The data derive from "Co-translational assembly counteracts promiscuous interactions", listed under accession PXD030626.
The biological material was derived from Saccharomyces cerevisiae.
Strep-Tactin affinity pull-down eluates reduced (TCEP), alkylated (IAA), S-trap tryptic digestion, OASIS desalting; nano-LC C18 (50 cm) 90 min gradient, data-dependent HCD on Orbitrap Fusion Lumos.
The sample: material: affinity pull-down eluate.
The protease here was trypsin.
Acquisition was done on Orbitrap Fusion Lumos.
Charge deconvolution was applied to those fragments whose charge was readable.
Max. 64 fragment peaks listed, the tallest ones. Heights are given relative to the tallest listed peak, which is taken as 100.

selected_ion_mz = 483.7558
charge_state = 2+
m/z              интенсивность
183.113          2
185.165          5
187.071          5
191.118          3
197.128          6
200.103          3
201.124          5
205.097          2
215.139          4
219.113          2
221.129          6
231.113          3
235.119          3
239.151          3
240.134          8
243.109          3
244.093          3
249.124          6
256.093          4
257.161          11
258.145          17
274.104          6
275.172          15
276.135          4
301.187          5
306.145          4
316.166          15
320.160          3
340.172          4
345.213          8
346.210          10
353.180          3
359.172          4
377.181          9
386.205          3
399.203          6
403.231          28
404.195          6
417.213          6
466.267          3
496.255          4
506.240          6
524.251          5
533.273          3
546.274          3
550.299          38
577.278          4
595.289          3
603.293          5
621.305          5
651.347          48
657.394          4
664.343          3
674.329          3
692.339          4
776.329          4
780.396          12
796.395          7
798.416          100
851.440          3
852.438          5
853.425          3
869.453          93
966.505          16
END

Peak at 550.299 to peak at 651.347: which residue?
The peaks are 101.048 apart, matching threonine (T) with residue mass 101.048.

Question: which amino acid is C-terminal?
Lysine, symbol K.

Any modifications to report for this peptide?
Nope.

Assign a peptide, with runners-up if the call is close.
PAFTFGAQK - 99%

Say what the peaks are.
| m/z | ion |
|---|---|
| 275.17 | y2 |
| 346.21 | y3 |
| 403.23 | y4 |
| 550.30 | y5 |
| 651.35 | y6 |
| 798.42 | y7 |
| 869.45 | y8 |
| 316.17 | b3 |
| 417.21 | b4 |
| 621.31 | b6 |
| 692.34 | b7 |
| 257.16 | y2-H2O |
| 258.15 | y2-NH3 |
| 386.21 | y4-NH3 |
| 533.27 | y5-NH3 |
| 851.44 | y8-H2O |
| 399.20 | b4-H2O |
| 546.27 | b5-H2O |
| 603.29 | b6-H2O |
| 674.33 | b7-H2O |
| 664.34 | a7 |
| 966.51 | parent |
| 191.12 | int. AF-CO |
| 200.10 | int. AQ |
| 205.10 | int. FG |
| 219.11 | int. AF |
| 221.13 | int. FT-CO |
| 231.11 | int. FT-H2O |
| 249.12 | int. FT |
| 276.14 | int. FGA |
| 306.15 | int. TFG |
| 320.16 | int. AFT |
| 377.18 | int. TFGA |
| 404.20 | int. FGAQ |

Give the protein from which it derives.
Nucleoporin NSP1 (NSP1, P14907), residues 586 to 594.

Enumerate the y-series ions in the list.
y2, y3, y4, y5, y6, y7 and y8.